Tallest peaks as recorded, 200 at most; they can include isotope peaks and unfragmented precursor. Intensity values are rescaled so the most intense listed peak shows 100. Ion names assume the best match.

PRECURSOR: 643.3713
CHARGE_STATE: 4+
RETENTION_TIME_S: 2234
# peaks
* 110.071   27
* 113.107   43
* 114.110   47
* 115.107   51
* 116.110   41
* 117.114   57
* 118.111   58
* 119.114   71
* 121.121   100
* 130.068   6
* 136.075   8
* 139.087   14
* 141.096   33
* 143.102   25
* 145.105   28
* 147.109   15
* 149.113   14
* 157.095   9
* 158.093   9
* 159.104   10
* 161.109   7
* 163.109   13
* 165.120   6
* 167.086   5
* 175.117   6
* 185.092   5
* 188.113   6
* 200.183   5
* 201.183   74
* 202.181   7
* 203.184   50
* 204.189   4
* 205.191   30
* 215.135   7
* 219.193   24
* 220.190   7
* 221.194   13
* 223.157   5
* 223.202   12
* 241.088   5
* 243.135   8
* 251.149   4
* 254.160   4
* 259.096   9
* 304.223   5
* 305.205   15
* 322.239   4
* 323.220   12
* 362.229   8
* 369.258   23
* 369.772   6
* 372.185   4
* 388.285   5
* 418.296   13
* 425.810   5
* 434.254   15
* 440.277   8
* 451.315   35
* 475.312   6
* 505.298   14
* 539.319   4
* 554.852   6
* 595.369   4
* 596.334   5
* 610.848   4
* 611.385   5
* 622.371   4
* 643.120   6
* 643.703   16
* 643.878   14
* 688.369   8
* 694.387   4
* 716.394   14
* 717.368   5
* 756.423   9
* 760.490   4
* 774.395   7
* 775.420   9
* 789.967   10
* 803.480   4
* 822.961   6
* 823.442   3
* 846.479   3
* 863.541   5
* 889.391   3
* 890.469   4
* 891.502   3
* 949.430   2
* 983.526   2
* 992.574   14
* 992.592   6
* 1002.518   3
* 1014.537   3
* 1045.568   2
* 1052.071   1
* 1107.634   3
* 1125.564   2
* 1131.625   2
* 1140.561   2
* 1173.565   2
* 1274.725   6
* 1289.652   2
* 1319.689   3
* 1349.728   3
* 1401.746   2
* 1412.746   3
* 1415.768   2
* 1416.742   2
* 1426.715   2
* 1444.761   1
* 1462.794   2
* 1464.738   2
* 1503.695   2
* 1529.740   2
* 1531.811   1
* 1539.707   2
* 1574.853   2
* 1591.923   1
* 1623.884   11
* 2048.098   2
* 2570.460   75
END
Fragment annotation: 451.315 (y1), 863.541 (y4), 992.574 (y5), 610.848 (y7(2+)), 1349.728 (y8), 1462.794 (y9), 369.258 (b1(2+)), 425.810 (b2(2+)), 554.852 (b4(2+)), 611.385 (b5(2+)), 789.967 (b8(2+)), 1574.853 (y10-NH3), 1052.071 (b12-NH3(2+)), 113.107 (reporter), 114.110 (reporter), 115.107 (reporter), 116.110 (reporter), 117.114 (reporter), 118.111 (reporter), 119.114 (reporter), 121.121 (reporter)
Rank 1: [iTRAQ8plex]-K[iTRAQ8plex]LEELELDEQQRK[iTRAQ8plex]
Conf.: very likely
Modified residues: an iTRAQ 8-plex tag on the N-terminus, an iTRAQ 8-plex tag on K1 and an iTRAQ 8-plex tag on K13
Formula: C91[13C]21H192N29[15N]3O35
Monoisotopic mass: 2569.4843 Da
Precursor error: -11.0 ppm
Explained intensity: 39%
Backbone bonds with an ion: 8 of 12
From protein: Dual specificity mitogen-activated protein kinase kinase 1 (MAP2K1, Q02750)
Residues: 36-48
Organism: Homo sapiens
Observed mass: 2569.456 Da
Residues whose order the peaks leave open: L7-D8, Q10-R12

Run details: The origin of the sample is Homo sapiens. Sample conditions: strain: Calu-3; material: cells. Peptides were generated by digestion with trypsin. Acquisition instrument: TripleTOF 5600.